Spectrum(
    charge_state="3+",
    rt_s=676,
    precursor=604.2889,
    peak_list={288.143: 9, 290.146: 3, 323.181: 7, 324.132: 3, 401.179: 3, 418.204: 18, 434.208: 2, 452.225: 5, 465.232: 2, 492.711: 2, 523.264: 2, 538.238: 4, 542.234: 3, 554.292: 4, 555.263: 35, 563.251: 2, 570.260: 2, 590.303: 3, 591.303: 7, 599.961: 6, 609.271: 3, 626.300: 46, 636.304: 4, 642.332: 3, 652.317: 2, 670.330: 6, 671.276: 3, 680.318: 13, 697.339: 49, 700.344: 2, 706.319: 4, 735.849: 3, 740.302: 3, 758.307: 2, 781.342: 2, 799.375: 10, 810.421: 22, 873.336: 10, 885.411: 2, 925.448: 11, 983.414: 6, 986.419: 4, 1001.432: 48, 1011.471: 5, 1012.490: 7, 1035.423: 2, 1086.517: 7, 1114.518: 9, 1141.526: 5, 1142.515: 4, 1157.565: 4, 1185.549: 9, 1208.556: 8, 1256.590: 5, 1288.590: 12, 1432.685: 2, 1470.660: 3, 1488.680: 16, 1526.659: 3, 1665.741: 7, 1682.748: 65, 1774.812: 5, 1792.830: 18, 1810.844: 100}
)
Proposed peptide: KH[Carbamidomethyl]EAFESDLAAHQDR (prob. 45%); alternatively [Carbamidomethyl]-KHEAFESDLAAHQDR (prob. 25%); alternatively K[Carbamidomethyl]HEAFESDLAAHQDR (prob. 20%)
Same sequence; the site is what is uncertain.
Measured neutral mass: 1809.845 Da
Fragment ions for the first candidate: y(2) at 290.146, b(2) at 323.181, int. H[Carbamidomethyl]E at 324.132, y(3)-NH3 at 401.179, y(3) at 418.204, b(3) at 452.225, b(8)-NH3++ at 492.711, b(4) at 523.264, y(4)-NH3 at 538.238, int. H[Carbamidomethyl]EAF at 542.234, y(4) at 555.263, y(5)-NH3 at 609.271, y(5) at 626.300, a(5) at 642.332, b(5)-H2O at 652.317, b(5) at 670.330, y(12)++ at 680.318, y(6) at 697.339, b(6) at 799.375, y(7) at 810.421, y(8) at 925.448, b(8)-H2O at 983.414, b(8) at 1001.432, a(9) at 1086.517, b(9) at 1114.518, y(10) at 1141.526, a(10) at 1157.565, b(10) at 1185.549, b(11) at 1256.590, y(11) at 1288.590, y(13)-H2O at 1470.660, y(13) at 1488.680, y(14) at 1682.748, precursor at 1810.844

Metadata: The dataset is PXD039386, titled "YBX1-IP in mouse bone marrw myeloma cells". This one is from Mus musculus. The sample: material: bone marrow myeloma cells; treatment: immunoprecipitation with anti-YBX1 antibody; extract: YBX1 immunoprecipitate, in-gel trypsin digest. Enzyme used for proteolysis: trypsin. Tandem mass spectra were obtained on Q Exactive HF by means of CID fragmentation.